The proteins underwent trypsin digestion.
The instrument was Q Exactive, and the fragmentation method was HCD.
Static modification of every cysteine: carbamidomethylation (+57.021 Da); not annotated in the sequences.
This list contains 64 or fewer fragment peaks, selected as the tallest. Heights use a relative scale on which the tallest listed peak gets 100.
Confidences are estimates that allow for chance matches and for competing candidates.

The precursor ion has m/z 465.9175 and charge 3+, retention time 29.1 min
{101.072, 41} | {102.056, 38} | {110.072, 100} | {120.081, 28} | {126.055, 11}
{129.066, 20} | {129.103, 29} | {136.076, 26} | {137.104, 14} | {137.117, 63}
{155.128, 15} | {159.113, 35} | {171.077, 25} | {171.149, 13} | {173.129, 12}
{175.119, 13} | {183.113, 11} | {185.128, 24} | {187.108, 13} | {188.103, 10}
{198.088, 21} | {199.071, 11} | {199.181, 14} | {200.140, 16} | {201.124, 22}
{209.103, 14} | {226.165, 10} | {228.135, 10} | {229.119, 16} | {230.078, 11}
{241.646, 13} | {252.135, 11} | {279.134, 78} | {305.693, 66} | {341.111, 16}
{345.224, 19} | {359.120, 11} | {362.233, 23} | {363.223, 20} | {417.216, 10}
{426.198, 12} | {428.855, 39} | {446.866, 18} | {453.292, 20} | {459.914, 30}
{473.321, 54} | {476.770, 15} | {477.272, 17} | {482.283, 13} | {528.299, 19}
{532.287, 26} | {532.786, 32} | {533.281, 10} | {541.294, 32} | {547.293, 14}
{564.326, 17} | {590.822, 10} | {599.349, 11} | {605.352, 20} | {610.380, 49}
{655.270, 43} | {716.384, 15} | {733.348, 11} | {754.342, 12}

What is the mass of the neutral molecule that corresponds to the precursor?
1394.731 Da, the result of (m/z minus 1.00728) times 3.

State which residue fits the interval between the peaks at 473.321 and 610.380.
A residue mass of 137.059, that of histidine (H), matches the observed gap of 137.059.

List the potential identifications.
1. QSVENDIHGLRK: 99%

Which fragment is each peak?
473.321 y4
610.380 y5
305.693 y5++
362.233 y6++
476.770 y8++
541.294 y9++
590.822 y10++
129.103 y1-H2O
200.140 y3-NH3++
532.287 y9-H2O++
532.786 y9-NH3++
198.088 b2-H2O
199.071 b2-NH3
426.198 b4-H2O
655.270 b6-H2O
101.072 a1
188.103 a2
459.914 p-H2O+++
341.111 int(END-H2O)
359.120 int(END)
102.056 Imm-E
110.072 Imm-H
477.272 y8++ isotope

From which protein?
Keratin, type I cytoskeletal 18 (KRT18, P05783, Homo sapiens), residues 176 to 187.

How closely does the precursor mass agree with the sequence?
Computed m/z 465.9162, giving +2.9 ppm error.